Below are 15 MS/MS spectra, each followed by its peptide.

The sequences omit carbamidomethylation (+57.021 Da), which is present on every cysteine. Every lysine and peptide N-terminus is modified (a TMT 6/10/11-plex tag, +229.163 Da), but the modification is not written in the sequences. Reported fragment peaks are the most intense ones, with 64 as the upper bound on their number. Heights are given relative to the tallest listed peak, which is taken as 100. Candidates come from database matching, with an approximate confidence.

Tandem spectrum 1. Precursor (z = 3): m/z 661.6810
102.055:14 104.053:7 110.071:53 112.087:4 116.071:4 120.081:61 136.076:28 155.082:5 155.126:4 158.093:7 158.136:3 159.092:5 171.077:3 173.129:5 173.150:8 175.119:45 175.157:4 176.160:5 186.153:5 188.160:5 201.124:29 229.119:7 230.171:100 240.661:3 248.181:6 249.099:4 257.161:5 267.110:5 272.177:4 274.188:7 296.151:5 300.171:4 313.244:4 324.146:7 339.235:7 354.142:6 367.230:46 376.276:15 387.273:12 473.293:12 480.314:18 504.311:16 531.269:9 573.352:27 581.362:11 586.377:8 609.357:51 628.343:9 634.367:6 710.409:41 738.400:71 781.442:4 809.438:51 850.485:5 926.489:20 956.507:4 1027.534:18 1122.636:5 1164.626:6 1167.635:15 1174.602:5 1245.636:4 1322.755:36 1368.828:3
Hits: {"HLEEAFTSEHWLVR": "99%"}
Precursor mass error: -0.1 ppm; Share of listed intensity explained: 72%; Bonds covered: 12 of 13; Protein: Dolichyl-diphosphooligosaccharide--protein glycosyltransferase subunit STT3B (STT3B, Q8TCJ2); Order not shown by the fragments: S8-E9
Fragment matches:
230.171	intact tag
738.400	b_4
120.081	imm F
110.071	imm H
809.438	b_5
609.357	b_3
367.230	b_1
175.119	y_1
710.409	y_5
573.352	y_4
926.489	y_7
1027.534	y_8
480.314	b_2
102.055	imm E
387.273	y_3
581.362	a_3
274.188	y_2
324.146	int. HW
158.093	y_1-NH3
339.235	a_1
354.142	int. SEH
1174.602	y_9
159.092	imm W
267.110	int. EH
257.161	y_2-NH3
296.151	int. HW-CO
781.442	a_5
956.507	b_6
249.099	int. EH-H2O
300.171	int. WL
112.087	imm R-NH3
272.177	int. WL-CO
1245.636	y_10
240.661	b_2 2+

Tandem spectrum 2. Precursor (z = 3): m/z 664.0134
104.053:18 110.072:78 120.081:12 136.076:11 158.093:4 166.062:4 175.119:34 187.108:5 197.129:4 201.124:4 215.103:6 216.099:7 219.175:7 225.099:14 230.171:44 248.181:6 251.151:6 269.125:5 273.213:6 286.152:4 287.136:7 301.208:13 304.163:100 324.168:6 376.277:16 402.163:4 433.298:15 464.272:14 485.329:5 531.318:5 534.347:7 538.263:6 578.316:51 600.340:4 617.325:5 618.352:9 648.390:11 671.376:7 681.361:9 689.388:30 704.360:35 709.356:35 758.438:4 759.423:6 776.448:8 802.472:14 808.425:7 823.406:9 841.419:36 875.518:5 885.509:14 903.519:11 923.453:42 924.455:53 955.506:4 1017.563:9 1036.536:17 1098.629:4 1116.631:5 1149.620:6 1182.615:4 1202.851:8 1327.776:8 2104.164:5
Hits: {"AYNMVDIIHSVVDER": "99%"}
Precursor mass error: -0.4 ppm; Share of listed intensity explained: 66%; Bonds covered: 12 of 14; Protein: Propionyl-CoA carboxylase beta chain, mitochondrial (PCCB, P05166); Order not shown by the fragments: V11-D13
Fragment matches:
304.163	y_2
110.072	imm H
578.316	b_3
230.171	intact tag
923.453	b_6
841.419	y_7
704.360	y_6
709.356	b_4
175.119	y_1
104.053	imm M
1036.536	b_7
464.272	b_2
225.099	int. HS
301.208	b_1
136.076	imm Y
823.406	y_7-H2O
681.361	a_4
287.136	y_2-NH3
808.425	b_5
251.151	int. IH
215.103	int. VD
1149.620	b_8
324.168	int. HSV
273.213	a_1
187.108	int. SV
617.325	y_5
158.093	y_1-NH3
286.152	y_2-H2O
1182.615	y_10
402.163	y_3-NH3

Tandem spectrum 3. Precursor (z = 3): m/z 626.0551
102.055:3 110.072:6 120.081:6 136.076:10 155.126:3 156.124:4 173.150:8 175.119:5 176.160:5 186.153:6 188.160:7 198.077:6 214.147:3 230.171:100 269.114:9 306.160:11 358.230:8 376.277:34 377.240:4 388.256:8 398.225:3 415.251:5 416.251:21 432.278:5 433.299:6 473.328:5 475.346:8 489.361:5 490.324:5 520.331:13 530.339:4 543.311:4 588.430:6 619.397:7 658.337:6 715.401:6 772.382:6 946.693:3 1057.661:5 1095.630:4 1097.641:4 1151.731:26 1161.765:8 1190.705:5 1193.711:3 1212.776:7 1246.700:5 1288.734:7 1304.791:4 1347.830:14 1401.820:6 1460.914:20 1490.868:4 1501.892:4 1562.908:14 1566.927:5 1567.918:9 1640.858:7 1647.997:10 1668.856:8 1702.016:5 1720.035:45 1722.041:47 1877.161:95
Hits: {"WLGESEKLVK": "99%"}
Precursor mass error: -0.2 ppm; Share of listed intensity explained: 33%; Bonds covered: 6 of 9; Order not shown by the fragments: G3-E4, S5-K7
Fragment matches:
230.171	intact tag
376.277	y_1
416.251	b_1
1460.914	y_9
1347.830	y_8
475.346	y_2
1161.765	y_6
388.256	a_1
1288.734	b_7
588.430	y_3
1401.820	b_8
715.401	b_4
102.055	imm E

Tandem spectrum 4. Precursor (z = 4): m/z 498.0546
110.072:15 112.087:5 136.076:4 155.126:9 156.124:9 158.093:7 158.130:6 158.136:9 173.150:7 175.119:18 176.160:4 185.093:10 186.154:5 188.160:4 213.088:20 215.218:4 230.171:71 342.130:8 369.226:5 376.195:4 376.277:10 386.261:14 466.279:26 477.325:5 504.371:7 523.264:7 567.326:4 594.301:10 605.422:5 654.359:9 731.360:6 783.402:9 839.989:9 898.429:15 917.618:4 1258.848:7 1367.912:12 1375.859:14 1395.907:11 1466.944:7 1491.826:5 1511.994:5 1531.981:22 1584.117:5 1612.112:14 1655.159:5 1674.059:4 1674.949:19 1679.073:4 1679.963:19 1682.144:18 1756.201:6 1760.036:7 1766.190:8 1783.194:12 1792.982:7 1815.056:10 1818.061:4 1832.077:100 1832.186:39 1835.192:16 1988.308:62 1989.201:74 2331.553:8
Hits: {"TKVNKHAFSGGR": "90%"}
Precursor mass error: +0.2 ppm; Share of listed intensity explained: 29%; Bonds covered: 5 of 11; Protein: Tryptophan--tRNA ligase, cytoplasmic (WARS1, P23381); Order not shown by the fragments: T1-K5, S9-G11
Fragment matches:
1989.201	p
230.171	intact tag
175.119	y_1
110.072	imm H
1367.912	a_6
1395.907	b_6
594.301	y_6
1466.944	b_7
523.264	y_5
1258.848	b_5
158.093	y_1-NH3
731.360	y_7
112.087	imm R-NH3
376.195	y_4

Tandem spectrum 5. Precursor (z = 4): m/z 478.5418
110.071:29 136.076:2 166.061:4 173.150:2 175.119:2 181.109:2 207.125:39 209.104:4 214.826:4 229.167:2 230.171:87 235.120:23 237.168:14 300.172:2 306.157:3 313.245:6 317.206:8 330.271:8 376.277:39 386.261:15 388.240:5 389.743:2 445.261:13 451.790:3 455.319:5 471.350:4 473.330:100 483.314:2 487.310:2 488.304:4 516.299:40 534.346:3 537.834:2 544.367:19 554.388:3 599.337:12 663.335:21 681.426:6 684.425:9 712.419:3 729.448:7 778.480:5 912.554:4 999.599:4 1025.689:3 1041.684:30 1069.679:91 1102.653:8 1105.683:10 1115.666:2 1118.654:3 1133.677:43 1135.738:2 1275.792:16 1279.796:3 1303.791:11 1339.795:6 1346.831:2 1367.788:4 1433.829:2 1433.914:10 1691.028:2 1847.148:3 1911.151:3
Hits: {"SAGAM[+15.9949]LKPHAPK": "99%"}
Precursor mass error: +0.0 ppm; Share of listed intensity explained: 80%; Bonds covered: 11 of 11; Protein: Proteasome adapter and scaffold protein ECM29 (ECPAS, Q5VYK3); Order not shown by the fragments: none
Fragment matches:
473.330	y_2
1069.679	b_7-CH4SO
230.171	intact tag
1133.677	b_7
516.299	b_4
376.277	y_1
207.125	int. PH-CO
110.071	imm H
235.120	int. PH
663.335	b_5
544.367	y_3
237.168	y_2 2+
445.261	b_3
599.337	b_5-CH4SO
1303.791	b_9-CH4SO
1105.683	a_7
317.206	b_1
1339.795	a_9
681.426	y_4
388.240	b_2
778.480	y_5
455.319	y_2-H2O
209.104	int. HA
471.350	int. LK
488.304	a_4
1367.788	b_9
712.419	b_6-CH4SO
1911.151	p
306.157	int. PHA
181.109	int. HA-CO
1115.666	b_7-H2O
389.743	y_5 2+
1135.738	y_6

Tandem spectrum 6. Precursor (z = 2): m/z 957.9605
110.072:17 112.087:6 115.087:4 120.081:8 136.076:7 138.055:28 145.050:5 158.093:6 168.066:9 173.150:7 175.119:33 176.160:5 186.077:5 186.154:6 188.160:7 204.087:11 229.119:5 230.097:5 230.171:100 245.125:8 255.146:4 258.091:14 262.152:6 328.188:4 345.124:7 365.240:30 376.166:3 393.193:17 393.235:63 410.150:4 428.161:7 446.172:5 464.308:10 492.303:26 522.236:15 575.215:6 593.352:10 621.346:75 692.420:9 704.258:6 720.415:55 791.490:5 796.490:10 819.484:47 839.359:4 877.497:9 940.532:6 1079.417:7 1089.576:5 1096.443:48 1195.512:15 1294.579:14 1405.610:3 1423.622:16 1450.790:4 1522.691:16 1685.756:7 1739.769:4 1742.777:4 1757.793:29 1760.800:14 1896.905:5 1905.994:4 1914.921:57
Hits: {"YVEVVPCSTEEMSR": "99%"}
Precursor mass error: -0.1 ppm; Share of listed intensity explained: 77%; Bonds covered: 10 of 13; Protein: Epithelial splicing regulatory protein 2 (ESRP2, Q9H6T0); Order not shown by the fragments: P6-C7, S8-E10
Fragment matches:
230.171	intact tag
621.346	b_3
393.235	b_1
1914.921	p
720.415	b_4
1096.443	y_9
819.484	b_5
175.119	y_1
365.240	a_1
492.303	b_2
393.193	y_3
1522.691	y_13
1423.622	y_12
1195.512	y_10
522.236	y_4
1294.579	y_11
258.091	int. PC
464.308	a_2
593.352	a_3
692.420	a_4
245.125	y_2-NH3
1079.417	y_9-NH3
136.076	imm Y
345.124	int. PCS
112.087	imm R-NH3
262.152	y_2
158.093	y_1-NH3
704.258	int. PCSTEE
575.215	int. PCSTE
446.172	int. PCST
229.119	int. VE
230.097	int. PC-CO
791.490	a_5
839.359	y_7
328.188	int. VEV
376.166	y_3-NH3
1405.610	y_12-H2O

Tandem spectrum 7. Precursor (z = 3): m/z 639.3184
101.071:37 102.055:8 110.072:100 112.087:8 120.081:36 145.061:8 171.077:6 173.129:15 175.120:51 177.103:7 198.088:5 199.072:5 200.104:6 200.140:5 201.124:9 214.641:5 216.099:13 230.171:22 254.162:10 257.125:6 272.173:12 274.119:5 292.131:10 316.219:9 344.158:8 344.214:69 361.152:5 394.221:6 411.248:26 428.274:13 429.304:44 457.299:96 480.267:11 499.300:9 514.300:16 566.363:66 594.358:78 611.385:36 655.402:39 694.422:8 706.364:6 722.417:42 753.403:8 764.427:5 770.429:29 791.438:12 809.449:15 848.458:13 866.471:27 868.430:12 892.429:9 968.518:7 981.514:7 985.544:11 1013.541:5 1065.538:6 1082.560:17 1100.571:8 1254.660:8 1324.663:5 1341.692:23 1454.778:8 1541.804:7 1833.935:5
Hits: {"SYPEEGLEMHPLER": "90%"}
Precursor mass error: -0.8 ppm; Share of listed intensity explained: 19%; Bonds covered: 5 of 13; Protein: Insulin receptor substrate 1 (IRS1, P35568); Order not shown by the fragments: S1-Y2, P3-E4, E5-G6, L7-H10, P11-E13
Fragment matches:
110.072	imm H
175.120	y_1
230.171	intact tag
514.300	y_4
480.267	b_2
892.429	b_6
112.087	imm R-NH3
102.055	imm E
706.364	b_4

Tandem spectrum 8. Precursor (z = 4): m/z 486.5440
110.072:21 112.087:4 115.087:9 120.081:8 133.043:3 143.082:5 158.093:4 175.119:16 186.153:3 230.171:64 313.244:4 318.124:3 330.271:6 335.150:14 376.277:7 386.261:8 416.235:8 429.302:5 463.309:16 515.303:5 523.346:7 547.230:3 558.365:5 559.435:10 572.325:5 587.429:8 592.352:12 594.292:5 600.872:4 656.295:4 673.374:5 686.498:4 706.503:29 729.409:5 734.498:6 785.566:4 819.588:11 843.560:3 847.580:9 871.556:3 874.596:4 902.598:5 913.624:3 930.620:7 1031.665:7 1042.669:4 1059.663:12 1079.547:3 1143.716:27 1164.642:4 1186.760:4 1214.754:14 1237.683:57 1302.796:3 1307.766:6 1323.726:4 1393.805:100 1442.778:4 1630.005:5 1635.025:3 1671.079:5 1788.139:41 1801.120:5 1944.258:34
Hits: {"DAVGTLKAHESK": "99%"}
Precursor mass error: +0.7 ppm; Share of listed intensity explained: 27%; Bonds covered: 9 of 11; Protein: Lysine-specific demethylase 3B (KDM3B, Q7LBC6); Order not shown by the fragments: D1-A2, L6-K7
Fragment matches:
230.171	intact tag
1143.716	b_7
110.072	imm H
463.309	y_2
1214.754	b_8
592.352	y_3
416.235	b_2
376.277	y_1
673.374	b_5
515.303	b_3
729.409	y_4
572.325	b_4
1186.760	a_8

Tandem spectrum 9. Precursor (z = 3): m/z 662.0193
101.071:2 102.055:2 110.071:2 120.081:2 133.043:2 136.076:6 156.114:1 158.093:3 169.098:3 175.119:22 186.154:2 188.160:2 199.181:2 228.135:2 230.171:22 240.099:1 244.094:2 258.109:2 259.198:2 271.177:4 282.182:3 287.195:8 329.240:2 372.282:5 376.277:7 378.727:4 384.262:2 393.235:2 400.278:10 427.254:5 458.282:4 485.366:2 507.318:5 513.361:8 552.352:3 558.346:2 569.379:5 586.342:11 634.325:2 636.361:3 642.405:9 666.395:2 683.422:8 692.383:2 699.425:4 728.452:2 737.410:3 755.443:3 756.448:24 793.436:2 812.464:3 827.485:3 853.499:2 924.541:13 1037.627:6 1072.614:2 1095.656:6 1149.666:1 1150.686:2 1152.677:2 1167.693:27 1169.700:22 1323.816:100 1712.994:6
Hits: {"VEQLQQEYTEMK": "90%"}
Precursor mass error: -1.4 ppm; Share of listed intensity explained: 18%; Bonds covered: 9 of 11; Protein: E3 ubiquitin/ISG15 ligase TRIM25 (TRIM25, Q14258); Order not shown by the fragments: Q6-Y8
Fragment matches:
230.171	intact tag
586.342	b_3
376.277	y_1
136.076	imm Y
507.318	y_2
699.425	b_4
458.282	b_2
737.410	y_4
827.485	b_5
636.361	y_3
101.071	imm Q
329.240	b_1
558.346	a_3
102.055	imm E

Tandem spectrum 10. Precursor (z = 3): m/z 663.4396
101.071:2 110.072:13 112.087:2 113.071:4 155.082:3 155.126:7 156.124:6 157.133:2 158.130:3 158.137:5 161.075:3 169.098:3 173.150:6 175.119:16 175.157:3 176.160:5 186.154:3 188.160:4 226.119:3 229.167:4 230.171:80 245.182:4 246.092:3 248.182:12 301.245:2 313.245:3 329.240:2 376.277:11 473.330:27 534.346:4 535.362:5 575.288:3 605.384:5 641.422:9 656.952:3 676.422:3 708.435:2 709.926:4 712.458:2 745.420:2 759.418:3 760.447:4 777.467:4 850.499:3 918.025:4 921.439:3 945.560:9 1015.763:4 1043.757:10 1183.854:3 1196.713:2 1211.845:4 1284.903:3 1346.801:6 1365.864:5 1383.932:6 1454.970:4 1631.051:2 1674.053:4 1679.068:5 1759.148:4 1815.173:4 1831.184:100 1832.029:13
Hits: {"VKKPATAAGTK": "90%"}
Precursor mass error: +0.2 ppm; Share of listed intensity explained: 32%; Bonds covered: 7 of 10; Protein: Histone H1.3 (H1-3, P16402); Order not shown by the fragments: P4-A5, G9-T10
Fragment matches:
230.171	intact tag
376.277	y_1
1043.757	b_3
945.560	y_8
1383.932	b_7
605.384	y_4
760.447	y_6-NH3
1015.763	a_3
1211.845	b_5
777.467	y_6
1454.970	b_8
534.346	y_3
1183.854	a_5
676.422	y_5
656.952	b_6 2+
329.240	b_1
301.245	a_1

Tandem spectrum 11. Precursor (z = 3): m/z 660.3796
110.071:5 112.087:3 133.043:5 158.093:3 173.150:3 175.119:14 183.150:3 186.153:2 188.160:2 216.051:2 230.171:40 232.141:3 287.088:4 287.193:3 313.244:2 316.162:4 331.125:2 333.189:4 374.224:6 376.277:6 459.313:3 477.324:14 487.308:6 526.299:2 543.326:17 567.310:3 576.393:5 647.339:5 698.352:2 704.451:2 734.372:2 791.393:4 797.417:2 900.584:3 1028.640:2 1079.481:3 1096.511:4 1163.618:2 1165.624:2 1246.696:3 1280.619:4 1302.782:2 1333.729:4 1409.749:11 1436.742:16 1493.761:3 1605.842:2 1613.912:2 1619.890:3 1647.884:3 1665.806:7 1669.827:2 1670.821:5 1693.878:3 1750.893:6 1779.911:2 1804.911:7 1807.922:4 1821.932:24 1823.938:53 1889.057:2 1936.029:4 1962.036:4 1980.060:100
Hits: {"HAEMVHTGLKLER": "90%"}
Precursor mass error: -0.9 ppm; Share of listed intensity explained: 15%; Bonds covered: 4 of 12; Protein: Adenylyl cyclase-associated protein 1 (CAP1, Q01518); Order not shown by the fragments: H1-E3, H6-E12
Fragment matches:
230.171	intact tag
175.119	y_1
110.071	imm H
158.093	y_1-NH3
112.087	imm R-NH3
567.310	b_3
698.352	b_4
1028.640	y_7-NH3
797.417	b_5

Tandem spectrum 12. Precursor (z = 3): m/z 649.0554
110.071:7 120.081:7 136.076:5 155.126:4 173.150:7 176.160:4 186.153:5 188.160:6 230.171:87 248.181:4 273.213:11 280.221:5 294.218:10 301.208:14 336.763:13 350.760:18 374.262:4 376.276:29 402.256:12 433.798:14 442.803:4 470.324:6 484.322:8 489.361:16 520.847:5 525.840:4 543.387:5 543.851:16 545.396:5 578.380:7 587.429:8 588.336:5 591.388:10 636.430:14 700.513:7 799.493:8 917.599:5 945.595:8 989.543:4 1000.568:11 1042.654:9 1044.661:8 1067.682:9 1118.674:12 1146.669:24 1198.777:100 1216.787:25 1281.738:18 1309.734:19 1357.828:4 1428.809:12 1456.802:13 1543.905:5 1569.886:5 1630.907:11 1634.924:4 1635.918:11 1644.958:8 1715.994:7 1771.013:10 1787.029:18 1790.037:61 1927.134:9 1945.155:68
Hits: {"ATWKSNYFLK": "99%"}
Precursor mass error: +0.1 ppm; Share of listed intensity explained: 48%; Bonds covered: 8 of 9; Order not shown by the fragments: S5-N6
Fragment matches:
230.171	intact tag
1945.155	p
376.276	y_1
1146.669	b_6
1309.734	b_7
1281.738	a_7
489.361	y_2
301.208	b_1
636.430	y_3
1456.802	b_8
402.256	b_2
1118.674	a_6
1428.809	a_8
273.213	a_1
1000.568	y_6
1644.958	y_9
945.595	b_4
799.493	y_4
120.081	imm F
136.076	imm Y
1569.886	b_9
917.599	a_4
1543.905	y_8
588.336	b_3
1357.828	y_7
374.262	a_2

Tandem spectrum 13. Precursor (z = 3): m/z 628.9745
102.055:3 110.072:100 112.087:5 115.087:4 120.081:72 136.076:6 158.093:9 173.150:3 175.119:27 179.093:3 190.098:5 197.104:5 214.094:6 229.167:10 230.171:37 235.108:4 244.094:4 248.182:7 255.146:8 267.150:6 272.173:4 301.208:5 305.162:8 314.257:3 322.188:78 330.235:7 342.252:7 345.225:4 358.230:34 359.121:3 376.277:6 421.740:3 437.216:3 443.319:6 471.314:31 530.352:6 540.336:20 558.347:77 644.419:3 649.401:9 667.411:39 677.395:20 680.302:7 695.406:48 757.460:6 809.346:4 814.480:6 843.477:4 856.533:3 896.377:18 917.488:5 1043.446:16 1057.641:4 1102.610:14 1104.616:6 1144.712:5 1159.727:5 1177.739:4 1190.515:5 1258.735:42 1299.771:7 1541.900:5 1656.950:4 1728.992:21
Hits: {"QISHFFSENEDFR": "99%"}
Precursor mass error: +0.6 ppm; Share of listed intensity explained: 74%; Bonds covered: 11 of 12; Protein: E3 ubiquitin-protein ligase TRIM32 (TRIM32, Q13049); Order not shown by the fragments: N9-E10
Fragment matches:
110.072	imm H
322.188	y_2
558.347	b_3
120.081	imm F
695.406	b_4
667.411	a_4
230.171	intact tag
358.230	b_1
471.314	b_2
175.119	y_1
677.395	b_4-H2O
540.336	b_3-H2O
896.377	y_7
1043.446	y_8
158.093	y_1-NH3
305.162	y_2-NH3
680.302	y_5
330.235	a_1
530.352	a_3
443.319	a_2
1190.515	y_9
112.087	imm R-NH3
244.094	int. EN
809.346	y_6
235.108	int. FS
102.055	imm E
437.216	y_3
421.740	b_5 2+
359.121	int. NED

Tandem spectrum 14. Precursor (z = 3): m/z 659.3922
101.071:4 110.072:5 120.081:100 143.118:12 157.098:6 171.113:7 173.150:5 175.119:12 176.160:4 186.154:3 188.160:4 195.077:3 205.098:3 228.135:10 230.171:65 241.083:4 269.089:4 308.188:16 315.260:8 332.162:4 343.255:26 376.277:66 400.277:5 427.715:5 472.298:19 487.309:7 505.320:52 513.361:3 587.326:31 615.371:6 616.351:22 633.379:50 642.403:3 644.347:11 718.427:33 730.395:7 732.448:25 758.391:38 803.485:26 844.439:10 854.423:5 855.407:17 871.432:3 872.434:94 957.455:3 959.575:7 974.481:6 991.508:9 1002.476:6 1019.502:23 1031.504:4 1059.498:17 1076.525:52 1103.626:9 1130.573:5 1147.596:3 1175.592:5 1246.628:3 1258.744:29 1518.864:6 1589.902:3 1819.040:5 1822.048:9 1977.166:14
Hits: {"GLIEGKSDPYALVR": "85%"}
Precursor mass error: +2.0 ppm; Share of listed intensity explained: 15%; Bonds covered: 7 of 13; Protein: Extended synaptotagmin-1 (ESYT1, Q9BSJ8); Order not shown by the fragments: G1-L2, G5-D8, P9-Y10, L12-V13
Fragment matches:
230.171	intact tag
718.427	y_6
1258.744	b_8
175.119	y_1
1518.864	b_10
400.277	b_2
1589.902	b_11
642.403	b_4
513.361	b_3

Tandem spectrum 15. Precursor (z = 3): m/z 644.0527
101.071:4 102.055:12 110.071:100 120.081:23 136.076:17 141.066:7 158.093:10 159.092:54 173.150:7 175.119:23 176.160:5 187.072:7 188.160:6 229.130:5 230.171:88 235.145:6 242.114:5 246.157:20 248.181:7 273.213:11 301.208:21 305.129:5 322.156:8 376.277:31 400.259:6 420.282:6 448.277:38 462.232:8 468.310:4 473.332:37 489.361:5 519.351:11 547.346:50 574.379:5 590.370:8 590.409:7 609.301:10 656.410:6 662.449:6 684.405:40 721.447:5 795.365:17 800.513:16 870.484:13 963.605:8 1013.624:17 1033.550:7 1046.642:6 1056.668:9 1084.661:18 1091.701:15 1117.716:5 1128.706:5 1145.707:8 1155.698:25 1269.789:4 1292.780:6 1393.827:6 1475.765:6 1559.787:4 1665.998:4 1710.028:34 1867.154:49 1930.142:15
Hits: {"AGTFKM[+15.9949]VFTPK": "90%"}
Precursor mass error: -0.2 ppm; Share of listed intensity explained: 26%; Bonds covered: 6 of 10; Protein: Isocitrate dehydrogenase [NADP], mitochondrial (IDH2, P48735); Order not shown by the fragments: G2-K5, M6-V7
Fragment matches:
230.171	intact tag
473.332	y_2
376.277	y_1
120.081	imm F
301.208	b_1
1930.142	p
273.213	a_1
1145.707	b_7-CH4SO
963.605	b_5
1046.642	b_6-CH4SO
1393.827	b_9-CH4SO
1292.780	b_8-CH4SO
721.447	y_4
574.379	y_3

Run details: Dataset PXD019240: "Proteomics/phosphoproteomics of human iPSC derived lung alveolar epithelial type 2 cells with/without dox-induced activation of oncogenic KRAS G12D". Source organism: Homo sapiens. Digest: trypsin. MS instrument: Q Exactive HF-X. The peak lists were processed by MaxQuant, which moves fragments of known charge to their 1+ m/z.